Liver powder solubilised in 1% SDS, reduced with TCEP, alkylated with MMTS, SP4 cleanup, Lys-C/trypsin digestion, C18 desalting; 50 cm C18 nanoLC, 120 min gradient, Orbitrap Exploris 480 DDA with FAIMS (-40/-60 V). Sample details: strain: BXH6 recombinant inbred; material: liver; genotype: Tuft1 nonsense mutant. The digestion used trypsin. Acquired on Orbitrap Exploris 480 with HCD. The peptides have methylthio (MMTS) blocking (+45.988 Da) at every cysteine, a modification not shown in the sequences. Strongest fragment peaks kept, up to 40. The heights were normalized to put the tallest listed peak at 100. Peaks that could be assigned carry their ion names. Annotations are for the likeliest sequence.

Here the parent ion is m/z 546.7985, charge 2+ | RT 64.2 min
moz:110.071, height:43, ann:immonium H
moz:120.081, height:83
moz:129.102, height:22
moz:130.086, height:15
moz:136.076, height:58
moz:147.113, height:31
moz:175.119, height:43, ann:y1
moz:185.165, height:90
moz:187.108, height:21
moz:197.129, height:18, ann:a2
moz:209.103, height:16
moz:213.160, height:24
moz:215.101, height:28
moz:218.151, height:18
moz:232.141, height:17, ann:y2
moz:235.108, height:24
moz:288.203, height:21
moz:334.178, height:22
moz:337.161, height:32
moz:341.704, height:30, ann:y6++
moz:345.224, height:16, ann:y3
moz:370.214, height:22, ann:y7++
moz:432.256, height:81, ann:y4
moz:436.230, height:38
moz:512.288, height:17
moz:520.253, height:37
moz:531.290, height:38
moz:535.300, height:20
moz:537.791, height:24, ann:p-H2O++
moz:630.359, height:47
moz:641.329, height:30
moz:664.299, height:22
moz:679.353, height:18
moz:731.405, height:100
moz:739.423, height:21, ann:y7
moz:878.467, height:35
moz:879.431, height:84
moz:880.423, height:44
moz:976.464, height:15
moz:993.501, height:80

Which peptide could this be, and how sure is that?
[Gln->pyro-Glu]-QLEGHLSLGR
Confidence: 0.90
Close rivals: VNFTVDQIR isolated at M+1 (prob. 0.10)
Another sequence also explains some of the peaks.

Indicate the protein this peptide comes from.
Peroxisomal biogenesis factor 11 beta (Pex11b, Q4KM24), residues 47 to 56.